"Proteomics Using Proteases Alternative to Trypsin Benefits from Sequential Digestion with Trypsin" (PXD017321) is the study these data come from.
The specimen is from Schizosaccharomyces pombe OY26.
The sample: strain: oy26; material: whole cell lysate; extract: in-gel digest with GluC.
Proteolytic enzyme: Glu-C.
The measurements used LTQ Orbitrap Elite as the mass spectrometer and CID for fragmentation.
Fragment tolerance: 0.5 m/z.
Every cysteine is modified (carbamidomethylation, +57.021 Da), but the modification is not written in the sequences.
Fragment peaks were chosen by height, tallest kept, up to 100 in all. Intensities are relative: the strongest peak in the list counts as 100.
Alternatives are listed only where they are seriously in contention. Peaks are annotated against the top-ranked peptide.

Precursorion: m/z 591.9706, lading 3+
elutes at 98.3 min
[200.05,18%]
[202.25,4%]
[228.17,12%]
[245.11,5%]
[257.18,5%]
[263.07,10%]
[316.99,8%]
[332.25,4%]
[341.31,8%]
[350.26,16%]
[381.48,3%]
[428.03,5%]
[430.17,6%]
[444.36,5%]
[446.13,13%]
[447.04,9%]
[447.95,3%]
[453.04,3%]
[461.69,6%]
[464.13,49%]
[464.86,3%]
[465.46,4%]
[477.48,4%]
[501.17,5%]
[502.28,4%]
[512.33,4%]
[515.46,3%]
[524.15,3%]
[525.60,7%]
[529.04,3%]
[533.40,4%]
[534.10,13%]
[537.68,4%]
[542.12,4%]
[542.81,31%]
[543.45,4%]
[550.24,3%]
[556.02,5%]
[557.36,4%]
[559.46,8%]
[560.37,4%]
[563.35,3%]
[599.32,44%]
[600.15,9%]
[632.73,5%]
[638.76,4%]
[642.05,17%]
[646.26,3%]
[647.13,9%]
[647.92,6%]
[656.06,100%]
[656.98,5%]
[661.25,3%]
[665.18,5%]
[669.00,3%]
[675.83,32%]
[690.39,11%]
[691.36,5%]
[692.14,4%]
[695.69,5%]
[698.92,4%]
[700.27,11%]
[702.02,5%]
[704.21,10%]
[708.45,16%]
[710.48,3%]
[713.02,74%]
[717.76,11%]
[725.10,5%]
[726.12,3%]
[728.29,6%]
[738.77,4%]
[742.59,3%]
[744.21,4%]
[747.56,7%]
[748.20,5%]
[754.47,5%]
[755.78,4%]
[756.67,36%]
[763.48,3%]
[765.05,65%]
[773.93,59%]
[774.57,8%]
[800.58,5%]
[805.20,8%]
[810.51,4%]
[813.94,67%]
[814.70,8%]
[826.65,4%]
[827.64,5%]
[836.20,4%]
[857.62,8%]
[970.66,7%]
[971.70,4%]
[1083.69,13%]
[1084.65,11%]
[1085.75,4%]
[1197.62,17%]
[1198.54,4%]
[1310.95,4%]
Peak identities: 263.07: y(2)+ | 350.26: y(3)+ | 464.13: y(4)+ | 690.39: y(6)+ | 717.76: y(13)++ | 773.93: y(14)++ | 228.17: b(2)+ | 341.31: b(3)+ | 728.29: b(7)+ | 542.81: b(10)++ | 1197.62: b(11)+ | 599.32: b(11)++ | 656.06: b(12)++ | 713.02: b(13)++ | 756.67: b(14)++ | 813.94: b(15)++ | 245.11: y(2)-H2O+ | 446.13: y(4)-H2O+ | 708.45: y(13)-H2O++ | 765.05: y(14)-H2O++ | 534.10: b(10)-H2O++ | 647.13: b(12)-H2O++ | 704.21: b(13)-H2O++ | 805.20: b(15)-H2O++ | 200.05: a(2)+ | 691.36: y(6)+ isotope | 1198.54: b(11)+ isotope
Candidate sequences:
- NIISNADVTRLINSDE, probability 99%
Precursor error: -0.3 ppm
Backbone bonds with an ion: 9 of 15
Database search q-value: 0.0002
Measured neutral mass: 1772.890 Da
Stretches of unproven order: N1-I2, S4-D7, V8-R10